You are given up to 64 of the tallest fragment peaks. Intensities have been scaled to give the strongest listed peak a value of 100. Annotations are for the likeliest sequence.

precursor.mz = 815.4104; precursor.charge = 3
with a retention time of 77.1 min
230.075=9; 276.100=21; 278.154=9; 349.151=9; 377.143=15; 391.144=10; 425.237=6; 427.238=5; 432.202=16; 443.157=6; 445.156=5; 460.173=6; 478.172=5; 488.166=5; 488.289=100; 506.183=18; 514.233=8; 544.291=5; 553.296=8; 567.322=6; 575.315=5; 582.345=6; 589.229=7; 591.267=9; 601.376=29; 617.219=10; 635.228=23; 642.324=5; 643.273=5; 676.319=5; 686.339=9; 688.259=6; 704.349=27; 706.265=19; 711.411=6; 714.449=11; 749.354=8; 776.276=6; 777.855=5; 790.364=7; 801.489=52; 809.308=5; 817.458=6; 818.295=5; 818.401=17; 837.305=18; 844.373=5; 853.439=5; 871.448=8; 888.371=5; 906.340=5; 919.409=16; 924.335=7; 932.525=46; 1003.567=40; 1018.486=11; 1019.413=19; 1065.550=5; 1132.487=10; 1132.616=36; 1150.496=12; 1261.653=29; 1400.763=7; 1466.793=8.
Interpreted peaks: 276.100 -> y2 +PC[Carbamidomethyl], 432.202 -> y3 +R, 676.319 -> y5 +MI, 790.364 -> y6 +N, 919.409 -> y7 +E, 1018.486 -> y8 +V, 391.144 -> b3 +MMQ, 478.172 -> b4 +S, 591.267 -> b5 +L, 704.349 -> b6 +I, 460.173 -> b4-18, 686.339 -> b6-18
Rank 1: MMQSLIPIVDQAVVENMIRPC[Carbamidomethyl] - 99%
Chemical formula: C104H178N28O31S4
Calculated monoisotopic mass: 2443.2096 Da
Intensity explained: 17%
Specificity: one end was not made by the enzyme
Residues the ladder does not order: M1-Q3, P7-V13, M17-I18, P20-C21

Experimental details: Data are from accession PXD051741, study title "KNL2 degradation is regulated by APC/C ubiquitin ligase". The specimen is from Arabidopsis thaliana. Recorded for this sample: extract: IgG bead affinity purification, in-gel tryptic digest. Proteins were proteolysed with trypsin. The data come from maXis.